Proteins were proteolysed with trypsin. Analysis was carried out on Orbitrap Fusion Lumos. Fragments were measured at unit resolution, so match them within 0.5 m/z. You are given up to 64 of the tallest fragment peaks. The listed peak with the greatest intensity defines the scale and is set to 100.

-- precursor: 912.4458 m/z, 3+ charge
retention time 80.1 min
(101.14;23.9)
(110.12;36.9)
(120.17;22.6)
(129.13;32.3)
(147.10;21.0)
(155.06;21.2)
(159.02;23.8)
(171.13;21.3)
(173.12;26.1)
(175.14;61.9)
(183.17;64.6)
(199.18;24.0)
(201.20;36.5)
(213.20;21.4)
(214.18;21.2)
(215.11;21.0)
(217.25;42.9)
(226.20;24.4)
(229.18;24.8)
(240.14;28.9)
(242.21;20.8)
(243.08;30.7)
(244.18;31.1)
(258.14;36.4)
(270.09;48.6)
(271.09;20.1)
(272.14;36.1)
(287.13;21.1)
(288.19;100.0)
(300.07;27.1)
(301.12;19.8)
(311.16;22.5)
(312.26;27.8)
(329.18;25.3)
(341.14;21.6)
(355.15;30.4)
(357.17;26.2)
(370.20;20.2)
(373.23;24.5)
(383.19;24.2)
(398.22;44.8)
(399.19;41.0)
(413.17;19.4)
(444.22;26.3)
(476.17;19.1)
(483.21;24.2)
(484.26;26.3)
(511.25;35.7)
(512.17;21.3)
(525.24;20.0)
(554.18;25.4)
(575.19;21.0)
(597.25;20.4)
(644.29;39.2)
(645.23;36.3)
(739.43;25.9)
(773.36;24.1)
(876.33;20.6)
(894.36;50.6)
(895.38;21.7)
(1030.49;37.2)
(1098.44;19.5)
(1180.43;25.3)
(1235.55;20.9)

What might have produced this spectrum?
{"[+42.0106]-ASENMTPQEYIGHHLNNLQLDLR": "very high"}

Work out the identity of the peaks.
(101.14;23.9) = unassigned
(110.12;36.9) = imm H
(120.17;22.6) = unassigned
(129.13;32.3) = unassigned
(147.10;21.0) = unassigned
(155.06;21.2) = unassigned
(159.02;23.8) = unassigned
(171.13;21.3) = unassigned
(173.12;26.1) = a2
(175.14;61.9) = y1
(183.17;64.6) = unassigned
(199.18;24.0) = unassigned
(201.20;36.5) = b2
(213.20;21.4) = unassigned
(214.18;21.2) = unassigned
(215.11;21.0) = unassigned
(217.25;42.9) = unassigned
(226.20;24.4) = unassigned
(229.18;24.8) = unassigned
(240.14;28.9) = unassigned
(242.21;20.8) = unassigned
(243.08;30.7) = unassigned
(244.18;31.1) = unassigned
(258.14;36.4) = unassigned
(270.09;48.6) = unassigned
(271.09;20.1) = unassigned
(272.14;36.1) = unassigned
(287.13;21.1) = unassigned
(288.19;100.0) = y2
(300.07;27.1) = unassigned
(301.12;19.8) = unassigned
(311.16;22.5) = unassigned
(312.26;27.8) = unassigned
(329.18;25.3) = unassigned
(341.14;21.6) = unassigned
(355.15;30.4) = unassigned
(357.17;26.2) = unassigned
(370.20;20.2) = unassigned
(373.23;24.5) = unassigned
(383.19;24.2) = unassigned
(398.22;44.8) = unassigned
(399.19;41.0) = unassigned
(413.17;19.4) = unassigned
(444.22;26.3) = b4
(476.17;19.1) = unassigned
(483.21;24.2) = unassigned
(484.26;26.3) = unassigned
(511.25;35.7) = unassigned
(512.17;21.3) = unassigned
(525.24;20.0) = unassigned
(554.18;25.4) = unassigned
(575.19;21.0) = b5
(597.25;20.4) = unassigned
(644.29;39.2) = y5
(645.23;36.3) = unassigned
(739.43;25.9) = y6-H2O
(773.36;24.1) = b7
(876.33;20.6) = b15++
(894.36;50.6) = unassigned
(895.38;21.7) = unassigned
(1030.49;37.2) = b9
(1098.44;19.5) = unassigned
(1180.43;25.3) = unassigned
(1235.55;20.9) = unassigned

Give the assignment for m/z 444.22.
The ion observed at m/z 444.22 is b4. It represents the first 4 residues (ASEN), charge 1+.

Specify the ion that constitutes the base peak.
The peak at m/z 288.19 is assigned to y2, which represents the last 2 residues (LR), charge 1+.

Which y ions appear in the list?
y1, y2 and y5.